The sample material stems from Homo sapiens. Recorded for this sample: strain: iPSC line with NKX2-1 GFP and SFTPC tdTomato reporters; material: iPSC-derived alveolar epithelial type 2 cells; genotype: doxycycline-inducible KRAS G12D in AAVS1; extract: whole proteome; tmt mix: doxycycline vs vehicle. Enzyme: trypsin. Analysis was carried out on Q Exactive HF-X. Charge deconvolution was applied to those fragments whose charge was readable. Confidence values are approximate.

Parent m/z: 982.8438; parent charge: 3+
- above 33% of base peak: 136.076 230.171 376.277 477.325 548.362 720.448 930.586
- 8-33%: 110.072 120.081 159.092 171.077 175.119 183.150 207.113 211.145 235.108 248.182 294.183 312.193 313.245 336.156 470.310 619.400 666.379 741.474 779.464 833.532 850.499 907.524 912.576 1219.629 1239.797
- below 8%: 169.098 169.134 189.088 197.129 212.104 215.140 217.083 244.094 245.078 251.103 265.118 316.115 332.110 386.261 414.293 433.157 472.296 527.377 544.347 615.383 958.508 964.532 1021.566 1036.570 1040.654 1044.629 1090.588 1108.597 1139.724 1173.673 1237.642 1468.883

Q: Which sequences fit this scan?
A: AYTSEDEAWK(tmt)SYLENPLTAATK(tmt) - almost certain

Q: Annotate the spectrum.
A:
imm. Y 136.076
imm. W 159.092
internal TS-H2O 171.077
internal PL-CO 183.150
internal TS 189.088
internal LT-H2O 197.129
a2+ 207.113
internal PL 211.145
internal NP 212.104
internal LT 215.140
internal SE 217.083
intact tag 230.171
b2+ 235.108
internal EN 244.094
internal ED 245.078
internal SY 251.103
internal YT 265.118
internal PLT-H2O 294.183
internal PLT 312.193
internal DEA 316.115
internal SED 332.110
b3+ 336.156
y1+ 376.277
internal TSED 433.157
y2+ 477.325
internal WK(tmt) 544.347
y3+ 548.362
internal AWK(tmt) 615.383
y4+ 619.400
y5+ 720.448
y6+ 833.532
y7-H2O+ 912.576
y7+ 930.586
y8+ 1044.629
y9+ 1173.673